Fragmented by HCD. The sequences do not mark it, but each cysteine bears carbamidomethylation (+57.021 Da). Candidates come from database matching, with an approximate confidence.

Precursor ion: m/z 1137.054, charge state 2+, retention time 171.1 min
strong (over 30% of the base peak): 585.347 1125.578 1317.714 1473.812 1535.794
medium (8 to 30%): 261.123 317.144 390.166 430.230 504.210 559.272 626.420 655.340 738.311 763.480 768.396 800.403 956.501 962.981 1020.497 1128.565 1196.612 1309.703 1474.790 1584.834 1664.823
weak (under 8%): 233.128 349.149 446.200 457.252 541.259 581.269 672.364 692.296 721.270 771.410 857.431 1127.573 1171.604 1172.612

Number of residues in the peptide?
The peptide is 20 residues long.

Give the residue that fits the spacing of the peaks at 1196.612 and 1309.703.
Spacing 113.091 -> leucine or isoleucine (L/I), residue mass 113.084.

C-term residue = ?
Arginine [R].

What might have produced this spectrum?
SFNPYEPELAPWAADKGPQR (99%)

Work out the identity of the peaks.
[(233.128, "int. PY-CO"), (261.123, "int. PY"), (349.149, "b_3"), (390.166, "int. PYE"), (446.200, "b_4"), (457.252, "y_4"), (504.210, "int. NPYE"), (585.347, "y_5"), (721.270, "b_6-NH3"), (738.311, "b_6"), (768.396, "y_14^2+"), (771.410, "y_7"), (962.981, "y_17^2+"), (1125.578, "y_10"), (1196.612, "y_11"), (1309.703, "y_12"), (1535.794, "y_14"), (1664.823, "y_15")]
Likely co-fragmented peptide: TTNIELQGVPNDEVHPLLGVK, charge 2, m/z 1137.11; its peaks: b_3 317.144, b_4 430.230, b_5 559.272, y_6 626.420, y_7 763.480, b_8 857.431, b_9 956.501, y_12 1317.714, y_14 1473.812